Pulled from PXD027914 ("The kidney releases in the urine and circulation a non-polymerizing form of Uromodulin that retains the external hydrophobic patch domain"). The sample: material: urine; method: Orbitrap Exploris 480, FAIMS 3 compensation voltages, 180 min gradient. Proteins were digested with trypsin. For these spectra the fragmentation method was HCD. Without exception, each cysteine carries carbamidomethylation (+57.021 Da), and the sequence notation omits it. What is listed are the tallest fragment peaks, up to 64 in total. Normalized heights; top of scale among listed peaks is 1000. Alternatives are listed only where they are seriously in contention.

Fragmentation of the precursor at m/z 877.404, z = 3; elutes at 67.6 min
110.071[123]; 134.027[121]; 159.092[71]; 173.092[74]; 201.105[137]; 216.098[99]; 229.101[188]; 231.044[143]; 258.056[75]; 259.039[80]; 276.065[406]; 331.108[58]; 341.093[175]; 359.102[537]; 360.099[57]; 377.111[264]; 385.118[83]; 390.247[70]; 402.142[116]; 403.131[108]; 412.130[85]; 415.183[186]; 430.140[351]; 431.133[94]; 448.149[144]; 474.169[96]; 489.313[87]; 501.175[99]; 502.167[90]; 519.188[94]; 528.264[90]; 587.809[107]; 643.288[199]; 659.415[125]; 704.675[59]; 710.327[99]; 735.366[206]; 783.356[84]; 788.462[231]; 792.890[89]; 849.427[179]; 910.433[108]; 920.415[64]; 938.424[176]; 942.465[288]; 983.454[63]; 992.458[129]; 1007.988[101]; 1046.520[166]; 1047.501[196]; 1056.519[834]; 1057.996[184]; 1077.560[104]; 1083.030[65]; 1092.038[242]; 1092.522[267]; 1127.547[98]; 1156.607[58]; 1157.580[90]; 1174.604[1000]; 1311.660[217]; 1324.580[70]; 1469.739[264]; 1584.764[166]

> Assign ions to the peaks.
110.071: imm(H); 159.092: imm(W); 173.092: TA internal; 201.105: PM-CO internal; 229.101: PM internal; 258.056: b2-H2O; 259.039: b2-NH3; 276.065: b2; 359.102: b3-H2O; 377.111: b3; 390.247: y3; 415.183: PMW internal; 430.140: b4-H2O; 448.149: b4; 489.313: y4; 501.175: b5-H2O; 502.167: b5-NH3; 519.188: b5; 528.264: PMWL internal; 587.809: y11++; 643.288: PMWLN(deam) internal; 659.415: y6; 735.366: y14++; 788.462: y7; 792.890: y15++; 849.427: y16++; 942.465: y17++; 1007.988: y18++; 1047.501: y19-H2O++; 1056.519: y19++; 1077.560: y10; 1083.030: y20-H2O++; 1092.038: y20++; 1127.547: y21++; 1156.607: y11-H2O; 1157.580: y11-NH3; 1174.604: y11; 1311.660: y12; 1469.739: y14; 1584.764: y15

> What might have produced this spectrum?
CN(deam)TAAPMWLN(deam)GTHPSSDEGIVSRK 99%

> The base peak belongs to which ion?
The ion observed at m/z 1174.604 is y11. It represents the last 11 residues (PSSDEGIVSRK), charge 1+.

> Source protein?
Uromodulin (UMOD, P07911), residues 223 to 246.